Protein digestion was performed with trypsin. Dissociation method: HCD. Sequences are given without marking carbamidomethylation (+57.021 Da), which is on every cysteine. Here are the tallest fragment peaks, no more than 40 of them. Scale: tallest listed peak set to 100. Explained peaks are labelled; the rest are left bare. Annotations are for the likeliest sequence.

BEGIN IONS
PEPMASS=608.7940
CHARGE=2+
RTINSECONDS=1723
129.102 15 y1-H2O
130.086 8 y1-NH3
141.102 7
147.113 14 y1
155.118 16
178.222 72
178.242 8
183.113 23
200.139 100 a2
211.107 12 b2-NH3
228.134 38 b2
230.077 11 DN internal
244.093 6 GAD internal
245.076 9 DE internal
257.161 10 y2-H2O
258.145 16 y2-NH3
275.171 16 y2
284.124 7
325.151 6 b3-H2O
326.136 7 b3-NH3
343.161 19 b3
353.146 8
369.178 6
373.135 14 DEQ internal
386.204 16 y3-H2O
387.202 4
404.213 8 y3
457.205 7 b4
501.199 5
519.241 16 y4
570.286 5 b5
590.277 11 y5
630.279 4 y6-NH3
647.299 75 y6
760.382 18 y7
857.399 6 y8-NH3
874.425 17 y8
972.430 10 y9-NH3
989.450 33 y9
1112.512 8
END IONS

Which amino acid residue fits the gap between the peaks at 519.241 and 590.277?
Gap: 71.036 | Match: alanine (A) | Residue mass: 71.037

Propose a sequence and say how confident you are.
NLDNIGADEQK
Assignment confidence: 0.99

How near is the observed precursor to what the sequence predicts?
Calculated m/z: 608.7938; error: +0.2 ppm.

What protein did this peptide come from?
Transmembrane protein, putative (DUF1216) (At3g28770, Q9LH98), residues 556 to 566; number of other genes with the same peptide: 2.